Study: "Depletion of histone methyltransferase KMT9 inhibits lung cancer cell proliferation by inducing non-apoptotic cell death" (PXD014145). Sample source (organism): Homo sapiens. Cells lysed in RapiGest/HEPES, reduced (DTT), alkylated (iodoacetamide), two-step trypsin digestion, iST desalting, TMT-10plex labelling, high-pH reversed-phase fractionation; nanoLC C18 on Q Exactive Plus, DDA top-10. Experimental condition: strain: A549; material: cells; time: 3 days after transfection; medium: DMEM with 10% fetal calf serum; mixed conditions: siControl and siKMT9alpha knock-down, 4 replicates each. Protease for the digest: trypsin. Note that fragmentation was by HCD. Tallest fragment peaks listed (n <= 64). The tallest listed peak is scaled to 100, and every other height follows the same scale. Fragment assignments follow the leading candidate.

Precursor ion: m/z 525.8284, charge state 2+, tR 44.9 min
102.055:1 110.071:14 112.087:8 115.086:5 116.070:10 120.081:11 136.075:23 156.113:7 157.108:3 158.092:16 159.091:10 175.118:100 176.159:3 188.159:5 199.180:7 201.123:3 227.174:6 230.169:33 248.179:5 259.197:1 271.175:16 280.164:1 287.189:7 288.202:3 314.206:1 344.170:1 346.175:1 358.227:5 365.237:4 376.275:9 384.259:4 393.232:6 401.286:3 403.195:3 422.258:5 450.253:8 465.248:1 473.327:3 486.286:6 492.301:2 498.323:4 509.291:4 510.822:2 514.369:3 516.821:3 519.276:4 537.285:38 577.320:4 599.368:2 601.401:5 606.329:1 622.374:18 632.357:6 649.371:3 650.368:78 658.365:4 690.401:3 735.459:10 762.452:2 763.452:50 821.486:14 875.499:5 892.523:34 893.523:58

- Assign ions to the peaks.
  175.118 y1
288.202 y2
401.286 y3
514.369 y4
601.401 y5
287.189 b1
450.253 b2
537.285 b3
650.368 b4
763.452 b5
157.108 y1-18
158.092 y1-17
271.175 y2-17
384.259 y3-17
519.276 b3-18
632.357 b4-18
259.197 a1
422.258 a2
509.291 a3
622.374 a4
735.459 a5
516.821 p-18^2
199.180 internal LL-28
201.123 internal SL
227.174 internal LL
314.206 internal SLL
112.087 Imm-R-17
136.075 Imm-Y
230.169 cleaved tag

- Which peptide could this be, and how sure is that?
  (tmt)-GYSLLIR [0.99]

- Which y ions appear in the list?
  y1, y2, y3, y4 and y5.

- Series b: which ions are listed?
  b1, b2, b3, b4 and b5.